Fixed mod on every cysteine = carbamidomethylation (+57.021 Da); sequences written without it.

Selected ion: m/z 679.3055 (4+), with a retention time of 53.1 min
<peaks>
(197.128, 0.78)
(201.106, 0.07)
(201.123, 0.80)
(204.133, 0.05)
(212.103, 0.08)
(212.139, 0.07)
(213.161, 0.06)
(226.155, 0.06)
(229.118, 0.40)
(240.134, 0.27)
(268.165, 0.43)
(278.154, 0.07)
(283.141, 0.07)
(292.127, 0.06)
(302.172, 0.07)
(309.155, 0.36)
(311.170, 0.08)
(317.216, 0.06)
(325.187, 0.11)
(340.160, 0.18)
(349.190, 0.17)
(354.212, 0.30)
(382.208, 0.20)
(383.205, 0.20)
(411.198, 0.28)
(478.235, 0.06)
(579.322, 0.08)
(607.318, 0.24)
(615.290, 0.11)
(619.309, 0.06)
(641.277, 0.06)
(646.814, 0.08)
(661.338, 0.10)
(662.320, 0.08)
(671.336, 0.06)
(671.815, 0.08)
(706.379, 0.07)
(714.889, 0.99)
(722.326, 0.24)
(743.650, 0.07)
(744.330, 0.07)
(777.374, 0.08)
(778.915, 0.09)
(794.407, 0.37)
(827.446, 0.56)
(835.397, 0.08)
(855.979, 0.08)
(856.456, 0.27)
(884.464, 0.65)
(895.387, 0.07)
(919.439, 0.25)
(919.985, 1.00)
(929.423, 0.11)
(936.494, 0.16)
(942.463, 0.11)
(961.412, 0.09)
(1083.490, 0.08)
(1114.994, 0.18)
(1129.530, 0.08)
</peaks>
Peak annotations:
278.154: y(2)+
349.190: y(3)+
478.235: y(4)+
615.290: y(5)+
744.330: y(6)+
1129.530: y(9)+
1114.994: y(19)++
743.650: y(19)+++
229.118: b(2)+
794.407: b(7)+
777.374: b(7)-NH3+
201.123: a(2)+
309.155: internal PPN
Leading candidate: VEEKPPNPMEGM[+15.9949]TEEQKEHEAMK
Assignment confidence: weak, 50%
Next best: VEEKPPNPM[+15.9949]EGMTEEQKEHEAMK (weak, 40%)
The peaks do not settle the modification site.
Protein: Chaperone Ric-8A (Ric8a, Q3TIR3)

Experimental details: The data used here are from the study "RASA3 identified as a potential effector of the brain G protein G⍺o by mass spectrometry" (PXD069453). Species sampled: Mus musculus. Proteolytic enzyme: trypsin. The mass spectrometer was Q Exactive Plus.